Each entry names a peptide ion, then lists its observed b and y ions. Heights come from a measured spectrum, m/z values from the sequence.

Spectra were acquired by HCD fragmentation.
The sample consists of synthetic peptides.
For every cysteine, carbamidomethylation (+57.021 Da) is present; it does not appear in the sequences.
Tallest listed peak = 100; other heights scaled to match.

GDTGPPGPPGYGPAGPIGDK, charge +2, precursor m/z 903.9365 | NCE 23
- 147.113;3 <y1>
- 262.140;2 <y2>
- 319.161;16 <y3>
- 331.125;2 <b4>
- 428.178;10 <b5>
- 525.230;4 <b6>
- 529.298;7 <y5>
- 582.252;21 <b7>
- 586.320;11 <y6>
- 613.314;4 <y13²⁺>
- 657.357;1 <y7>
- 679.305;5 <b8>
- 690.351;2 <y15²⁺>
- 738.878;100 <y16²⁺>
- 754.409;9 <y8>
- 767.388;36 <y17²⁺>
- 776.357;1 <b9>
- 811.431;20 <y9>
- 817.912;22 <y18²⁺>
- 833.379;2 <b10>
- 974.494;3 <y10>
- 996.442;12 <b11>
- 1031.516;2 <y11>
- 1053.464;5 <b12>
- 1128.568;8 <y12>
- 1221.553;5 <b14>
- 1225.621;28 <y13>
- 1278.575;4 <b15>
- 1282.643;6 <y14>
- 1379.695;15 <y15>
- 1476.748;2 <y16>
- 1488.712;6 <b17>
- 1545.733;1 <b18>
- 1660.760;2 <b19>

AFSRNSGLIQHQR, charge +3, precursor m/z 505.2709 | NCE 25
- 175.119;11 <y1>
- 219.113;4 <b2>
- 220.622;17 <y3²⁺>
- 284.651;7 <y4²⁺>
- 303.178;27 <y2>
- 341.193;41 <y5²⁺>
- 360.675;7 <b7²⁺>
- 397.735;5 <y6²⁺>
- 417.217;19 <b8²⁺>
- 426.246;3 <y7²⁺>
- 440.236;59 <y3>
- 462.246;3 <b4>
- 473.759;9 <b9²⁺>
- 568.295;100 <y4>
- 606.318;6 <b11²⁺>
- 648.350;52 <y11²⁺>
- 670.347;9 <b12²⁺>
- 681.379;37 <y5>
- 720.342;35 <b7>
- 721.884;11 <y12²⁺>
- 833.426;95 <b8>
- 946.510;24 <b9>
- 1074.569;13 <b10>

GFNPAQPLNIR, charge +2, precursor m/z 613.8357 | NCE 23
- 175.119;3 <y1>
- 205.097;15 <b2>
- 288.203;4 <y2>
- 306.695;1 <y5²⁺>
- 319.140;22 <b3>
- 370.724;1 <y6²⁺>
- 402.246;3 <y3>
- 406.243;1 <y7²⁺>
- 416.193;4 <b4>
- 454.769;100 <y8²⁺>
- 487.230;8 <b5>
- 511.791;66 <y9²⁺>
- 515.330;2 <y4>
- 585.325;1 <y10²⁺>
- 612.383;93 <y5>
- 615.289;27 <b6>
- 712.341;1 <b7>
- 740.441;25 <y6>
- 811.478;10 <y7>
- 825.425;1 <b8>
- 908.531;75 <y8>
- 939.468;1 <b9>
- 1022.574;5 <y9>
- 1052.552;1 <b10>

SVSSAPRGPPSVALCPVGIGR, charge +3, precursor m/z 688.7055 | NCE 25
- 175.119;7 <y1>
- 187.108;23 <b2>
- 232.140;6 <y2>
- 299.687;12 <y6²⁺>
- 379.703;22 <y7²⁺>
- 402.246;10 <y4>
- 432.209;4 <b5>
- 512.265;5 <b11²⁺>
- 561.799;9 <b12²⁺>
- 597.317;34 <b13²⁺>
- 598.367;100 <y6>
- 653.859;13 <b14²⁺>
- 733.875;6 <b15²⁺>
- 758.398;52 <y7>
- 816.954;28 <y16²⁺>
- 852.472;11 <y17²⁺>
- 871.482;21 <y8>
- 895.988;16 <y18²⁺>
- 939.504;85 <y19²⁺>
- 942.519;10 <y9>
- 1023.522;6 <b11>
- 1122.590;5 <b12>
- 1193.627;15 <b13>
- 1306.711;10 <b14>

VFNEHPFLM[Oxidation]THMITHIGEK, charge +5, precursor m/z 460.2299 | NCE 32
- 147.113;76 <y1>
- 167.092;4 <y3²⁺>
- 247.144;6 <b2>
- 276.155;18 <y2>
- 292.164;5 <y5²⁺>
- 333.177;100 <y3>
- 355.855;5 <y9³⁺>
- 361.187;4 <b3>
- 446.261;67 <y4>
- 464.750;6 <y8²⁺>
- 533.279;35 <y9²⁺>
- 557.618;42 <y14³⁺>
- 583.320;31 <y5>
- 583.803;24 <y10²⁺>
- 603.304;16 <y15³⁺>
- 657.321;25 <y11²⁺>
- 684.367;55 <y6>
- 713.863;24 <y12²⁺>
- 787.397;24 <y13²⁺>
- 797.452;41 <y7>
- 835.923;45 <y14²⁺>
- 928.492;49 <y8>
- 1065.551;11 <y9>
- 1166.599;5 <y10>

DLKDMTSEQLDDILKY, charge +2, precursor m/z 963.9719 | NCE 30
- 182.081;4 <y1>
- 229.118;10 <b2>
- 310.176;100 <y2>
- 357.213;12 <b3>
- 423.260;30 <y3>
- 472.240;51 <b4>
- 524.734;3 <b9²⁺>
- 536.344;16 <y4>
- 581.276;4 <b10²⁺>
- 603.281;30 <b5>
- 638.790;4 <b11²⁺>
- 651.371;21 <y5>
- 696.303;18 <b12²⁺>
- 704.328;21 <b6>
- 752.845;6 <b13²⁺>
- 766.398;17 <y6>
- 791.360;6 <b7>
- 809.387;6 <b14²⁺>
- 849.916;52 <y14²⁺>
- 873.435;6 <b15²⁺>
- 879.482;14 <y7>
- 906.458;37 <y15²⁺>
- 920.403;16 <b8>
- 1007.541;15 <y8>
- 1048.462;15 <b9>
- 1136.583;14 <y9>
- 1161.546;11 <b10>
- 1223.615;34 <y10>
- 1276.573;24 <b11>
- 1324.663;35 <y11>
- 1391.599;31 <b12>
- 1455.704;24 <y12>
- 1504.684;25 <b13>
- 1570.730;44 <y13>
- 1617.768;26 <b14>
- 1698.825;4 <y14>

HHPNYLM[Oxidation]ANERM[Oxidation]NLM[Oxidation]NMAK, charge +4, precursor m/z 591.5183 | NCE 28
- 147.113;8 <y1>
- 218.150;3 <y2>
- 243.614;17 <b4²⁺>
- 275.125;41 <b2>
- 325.146;50 <b5²⁺>
- 381.688;28 <b6²⁺>
- 455.205;33 <b7²⁺>
- 486.221;29 <b4>
- 534.568;3 <y13³⁺>
- 570.770;3 <y9²⁺>
- 572.263;12 <y14³⁺>
- 635.291;11 <y10²⁺>
- 649.284;86 <b5>
- 692.312;30 <y11²⁺>
- 696.983;10 <y17³⁺>
- 727.831;73 <y12²⁺>
- 762.368;28 <b6>
- 801.349;100 <y13²⁺>
- 857.891;11 <y14²⁺>

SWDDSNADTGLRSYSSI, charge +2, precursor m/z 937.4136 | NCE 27
- 132.102;6 <y1>
- 219.134;32 <y2>
- 274.119;100 <b2>
- 306.166;24 <y3>
- 389.146;40 <b3>
- 504.173;28 <b4>
- 556.261;6 <y5>
- 591.205;17 <b5>
- 703.303;7 <b13²⁺>
- 705.247;12 <b6>
- 712.362;54 <y6>
- 776.285;31 <b7>
- 784.834;5 <b14²⁺>
- 825.446;10 <y7>
- 828.350;16 <b15²⁺>
- 871.866;11 <b16²⁺>
- 882.468;66 <y8>
- 983.516;72 <y9>
- 992.359;5 <b9>
- 1049.381;4 <b10>
- 1098.543;100 <y10>
- 1162.465;9 <b11>
- 1169.580;62 <y11>
- 1283.623;46 <y12>
- 1318.566;26 <b12>
- 1370.655;26 <y13>
- 1405.598;4 <b13>
- 1485.682;22 <y14>
- 1568.661;16 <b14>
- 1600.708;37 <y15>